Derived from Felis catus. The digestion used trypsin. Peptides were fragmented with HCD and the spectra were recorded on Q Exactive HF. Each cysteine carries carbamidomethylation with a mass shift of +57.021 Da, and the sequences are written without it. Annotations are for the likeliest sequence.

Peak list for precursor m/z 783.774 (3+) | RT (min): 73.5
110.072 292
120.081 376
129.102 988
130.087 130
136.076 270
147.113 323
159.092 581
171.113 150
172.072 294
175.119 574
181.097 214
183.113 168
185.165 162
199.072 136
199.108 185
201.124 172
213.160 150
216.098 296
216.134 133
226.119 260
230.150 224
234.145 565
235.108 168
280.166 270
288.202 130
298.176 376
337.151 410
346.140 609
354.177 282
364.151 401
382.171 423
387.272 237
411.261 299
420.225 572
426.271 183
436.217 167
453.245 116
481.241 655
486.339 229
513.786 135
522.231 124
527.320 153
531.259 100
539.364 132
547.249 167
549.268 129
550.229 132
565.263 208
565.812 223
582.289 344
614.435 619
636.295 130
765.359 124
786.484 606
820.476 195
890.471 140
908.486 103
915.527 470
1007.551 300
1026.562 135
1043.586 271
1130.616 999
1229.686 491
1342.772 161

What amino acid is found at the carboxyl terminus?
It is arginine (R).

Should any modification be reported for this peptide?
Yes, the peptide has cyclisation to pyroglutamate on the N-terminus.

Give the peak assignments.
| m/z | ion |
|---|---|
| 1130.616 | y10 |
| 481.241 | b5 |
| 614.435 | y5 |
| 786.484 | y7 |
| 175.119 | y1 |
| 1229.686 | y11 |
| 915.527 | y8 |
| 382.171 | b4 |
| 298.176 | internal-PTV |
| 582.289 | b6 |
| 1007.551 | b10 |
| 411.261 | internal-PTVI |
| 216.098 | internal-SQ |
| 172.072 | internal-GN |
| 354.177 | a4 |
| 1043.586 | y9 |
| 280.166 | internal-PTV-H2O |
| 387.272 | y3 |
| 486.339 | y4 |
| 230.150 | internal-TK |
| 565.812 | y10^2+ |
| 181.097 | internal-PT-H2O |
| 565.263 | b6-NH3 |
| 820.476 | y15^2+ |
| 199.108 | internal-PT |
| 426.271 | internal-VTKP |
| 201.124 | internal-VT |
| 183.113 | a2 |
| 185.165 | internal-VI-CO |
| 1342.772 | y12 |
| 213.160 | internal-VI |
| 171.113 | internal-PT-CO |
| 890.471 | b9-H2O |
| 513.786 | y9-NH3^2+ |
| 1026.562 | y9-NH3 |
| 288.202 | y2 |
| 453.245 | a5 |
| 908.486 | b9 |

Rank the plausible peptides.
(-17.03)-QVGNVTKPTVIVSQEGDKVVIR
Posterior probability: 99%

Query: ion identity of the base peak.
m/z 1130.616 = y10; the last 10 residues (SQEGDKVVIR), charge 1+.

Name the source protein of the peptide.
Cytosolic fatty-acid binding proteins domain-containing protein (FABP7, A0ABI7X8K5), residues 32 to 53.

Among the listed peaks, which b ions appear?
b4, b5, b6, b9 and b10.

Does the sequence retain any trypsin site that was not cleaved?
Cleavage did not occur after K18; the total is 1.